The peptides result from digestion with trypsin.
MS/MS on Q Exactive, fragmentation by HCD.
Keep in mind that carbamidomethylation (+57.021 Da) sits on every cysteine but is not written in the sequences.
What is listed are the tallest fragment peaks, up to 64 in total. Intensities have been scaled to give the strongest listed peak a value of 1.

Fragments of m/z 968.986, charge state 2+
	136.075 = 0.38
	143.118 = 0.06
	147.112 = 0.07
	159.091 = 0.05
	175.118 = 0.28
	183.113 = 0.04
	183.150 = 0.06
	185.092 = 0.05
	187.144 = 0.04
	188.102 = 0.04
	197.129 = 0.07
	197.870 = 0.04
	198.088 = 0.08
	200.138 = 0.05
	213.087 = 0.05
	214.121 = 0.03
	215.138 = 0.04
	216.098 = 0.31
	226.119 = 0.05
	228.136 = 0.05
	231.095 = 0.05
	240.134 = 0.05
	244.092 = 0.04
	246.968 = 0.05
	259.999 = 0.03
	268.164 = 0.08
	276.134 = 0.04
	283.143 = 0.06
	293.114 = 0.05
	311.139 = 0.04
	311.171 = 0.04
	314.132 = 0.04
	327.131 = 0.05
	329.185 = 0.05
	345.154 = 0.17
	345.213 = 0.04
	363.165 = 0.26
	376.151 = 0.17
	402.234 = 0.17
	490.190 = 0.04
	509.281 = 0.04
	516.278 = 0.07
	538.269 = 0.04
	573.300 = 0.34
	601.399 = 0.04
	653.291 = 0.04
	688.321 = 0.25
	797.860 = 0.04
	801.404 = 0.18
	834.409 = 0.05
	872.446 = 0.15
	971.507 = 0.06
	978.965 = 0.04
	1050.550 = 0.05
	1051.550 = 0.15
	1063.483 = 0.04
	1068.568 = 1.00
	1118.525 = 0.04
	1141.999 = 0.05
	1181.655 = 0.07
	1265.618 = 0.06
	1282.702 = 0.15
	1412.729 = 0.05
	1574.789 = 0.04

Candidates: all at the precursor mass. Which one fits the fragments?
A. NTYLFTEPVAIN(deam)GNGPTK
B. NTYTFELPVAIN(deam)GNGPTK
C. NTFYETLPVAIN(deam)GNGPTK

The peptide is NTFYETLPVAIN(deam)GNGPTK (C). Matching b and y ions: 11 for A, 12 for B and 15 for C.

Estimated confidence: near certain
Annotated peaks: 1068.568 [y11], 136.075 [imm. Y], 573.300 [y6], 216.098 [b2], 363.165 [b3], 688.321 [y7], 801.404 [y8], 345.154 [b3-H2O], 402.234 [y4], 1282.702 [y13], 1051.550 [y11-NH3], 872.446 [y9], 198.088 [b2-H2O], 268.164 [internal-PVA], 197.129 [internal-PV], 1181.655 [y12], 147.112 [y1], 516.278 [y5], 283.143 [internal-FY-CO], 971.507 [y10], 1050.550 [y11-H2O], 293.114 [internal-YE], 1574.789 [y15], 311.139 [internal-FY], 215.138 [internal-TL], 345.213 [y3], 188.102 [a2], 187.144 [internal-TL-CO]